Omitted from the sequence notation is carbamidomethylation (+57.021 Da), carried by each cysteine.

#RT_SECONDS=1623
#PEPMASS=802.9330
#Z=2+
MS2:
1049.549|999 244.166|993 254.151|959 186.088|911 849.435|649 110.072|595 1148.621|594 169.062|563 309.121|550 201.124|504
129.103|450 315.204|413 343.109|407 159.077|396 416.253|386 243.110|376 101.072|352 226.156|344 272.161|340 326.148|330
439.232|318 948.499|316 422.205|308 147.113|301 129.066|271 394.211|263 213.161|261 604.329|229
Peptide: GQGTLVTVSSASTTAPK
Probability correct: 99%
Modified residues: none; Calculated mass: 1603.8417 Da; Matched intensity: 82%; Taxon: Equus caballus; Peptide ends: one end was not made by the enzyme
Identified fragments: y1 at 147.113 | y2 at 244.166 | y3 at 315.204 | y4 at 416.253 | y6 at 604.329 | y9 at 849.435 | y10 at 948.499 | y11 at 1049.549 | y12 at 1148.621 | b2 at 186.088 | b3 at 243.110 | y1-H2O at 129.103 | y2-H2O at 226.156 | b2-NH3 at 169.062 | b4-H2O at 326.148 | b5-H2O at 439.232 | internal-GT at 159.077 | internal-VT at 201.124 | internal-LV at 213.161 | internal-GTL-H2O at 254.151 | internal-GTL at 272.161 | imm Q at 101.072

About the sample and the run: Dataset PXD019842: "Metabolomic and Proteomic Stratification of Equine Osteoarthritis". The sample was taken from Equus caballus. Conditions of this sample: material: synovial fluid; extract: native (no depletion). The proteins were cleaved with trypsin. Spectrometer: Q Exactive.